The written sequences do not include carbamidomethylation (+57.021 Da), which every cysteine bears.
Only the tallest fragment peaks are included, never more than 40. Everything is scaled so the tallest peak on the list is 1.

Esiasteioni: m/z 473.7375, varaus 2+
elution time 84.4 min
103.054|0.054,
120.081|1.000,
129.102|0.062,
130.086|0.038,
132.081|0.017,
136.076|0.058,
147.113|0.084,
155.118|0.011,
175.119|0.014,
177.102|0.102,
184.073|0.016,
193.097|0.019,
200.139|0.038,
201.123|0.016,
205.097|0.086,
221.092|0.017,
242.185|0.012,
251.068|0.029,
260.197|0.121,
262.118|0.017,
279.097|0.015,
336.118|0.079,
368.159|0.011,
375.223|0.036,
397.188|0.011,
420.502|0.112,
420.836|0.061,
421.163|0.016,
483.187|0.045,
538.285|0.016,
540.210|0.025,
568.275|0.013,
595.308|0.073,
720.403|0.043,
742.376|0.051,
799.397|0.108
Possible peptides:
1. FGFGYDIK	firm
Formula: C47H63N9O12
Precursor mass error: +0.9 ppm
Explained intensity: 81%
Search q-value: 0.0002
Taxon: Chlorella vulgaris
Fragment annotation: 147.113: y1 +K, 260.197: y2 +I, 375.223: y3 +D, 538.285: y4 +Y, 595.308: y5 +G, 742.376: y6 +F, 799.397: y7 +G, 205.097: b2 +FG, 129.102: y1-18, 130.086: y1-17, 242.185: y2-18, 177.102: a2, 193.097: int GY-28, 221.092: int GY, 262.118: int GFG, 279.097: int YD, 336.118: int GYD, 368.159: int FGY, 483.187: int FGYD, 120.081: F immonium, 136.076: Y immonium

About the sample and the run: Sampled organism(s): Chlorella vulgaris. The digestion used trypsin. The spectra come from Q Exactive, and fragmentation was by HCD.